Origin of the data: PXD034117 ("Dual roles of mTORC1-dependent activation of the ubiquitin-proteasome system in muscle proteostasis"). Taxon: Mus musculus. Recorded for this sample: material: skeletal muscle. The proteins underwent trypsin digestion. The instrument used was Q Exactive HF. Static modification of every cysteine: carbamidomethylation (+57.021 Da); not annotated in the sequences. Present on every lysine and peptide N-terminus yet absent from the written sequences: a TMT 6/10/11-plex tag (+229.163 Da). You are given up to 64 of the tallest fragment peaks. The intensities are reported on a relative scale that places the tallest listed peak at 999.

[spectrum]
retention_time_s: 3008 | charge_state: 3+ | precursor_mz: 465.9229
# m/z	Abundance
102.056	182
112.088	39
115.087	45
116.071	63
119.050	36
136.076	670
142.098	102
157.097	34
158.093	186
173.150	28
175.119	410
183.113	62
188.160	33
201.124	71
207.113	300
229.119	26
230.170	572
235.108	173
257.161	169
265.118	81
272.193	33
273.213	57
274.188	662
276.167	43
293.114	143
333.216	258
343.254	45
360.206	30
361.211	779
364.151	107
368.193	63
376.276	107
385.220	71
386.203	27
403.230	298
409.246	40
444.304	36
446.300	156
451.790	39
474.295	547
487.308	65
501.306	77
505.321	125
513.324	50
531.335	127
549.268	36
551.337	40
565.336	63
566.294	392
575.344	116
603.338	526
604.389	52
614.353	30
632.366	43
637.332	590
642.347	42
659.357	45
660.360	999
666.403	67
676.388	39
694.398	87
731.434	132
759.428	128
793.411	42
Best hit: MIEGVAYEVR
Match probability: 99%
Runners-up: n/a
Mods: only the fixed ones | Monoisotopic mass: 1394.7431 Da | Error: +2.7 ppm | Matched intensity: 84% | Backbone bonds with an ion: 9 of 9 | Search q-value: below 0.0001 | Protein: Myosin-binding protein C, slow-type (Mybpc1, A0A571BEN1) | Residues: 671-680 | Neutral mass: 1394.747 Da | Stretches of unproven order: none
Interpreted peaks: y1 +R at 175.12, y2 +V at 274.19, y3 +E at 403.23, y4 +Y at 566.29, y5 +A at 637.33, b1 +M at 361.21, b2 +I at 474.30, b3 +E at 603.34, b4 +G at 660.36, b5 +V at 759.43, y1-NH3 at 158.09, y2-NH3 at 257.16, y3-H2O at 385.22, y3-NH3 at 386.20, y4-NH3 at 549.27, b4-H2O at 642.35, a1 at 333.22, a2 at 446.30, a3 at 575.34, a4 at 632.37, a5 at 731.43, internal GV at 157.10, internal EV-CO at 201.12, internal AY-CO at 207.11, internal EV at 229.12, internal AY at 235.11, internal YE-CO at 265.12, internal YE at 293.11, internal AYE at 364.15, immonium E at 102.06, immonium R-NH3 at 112.09, immonium Y at 136.08, whole tag at 230.17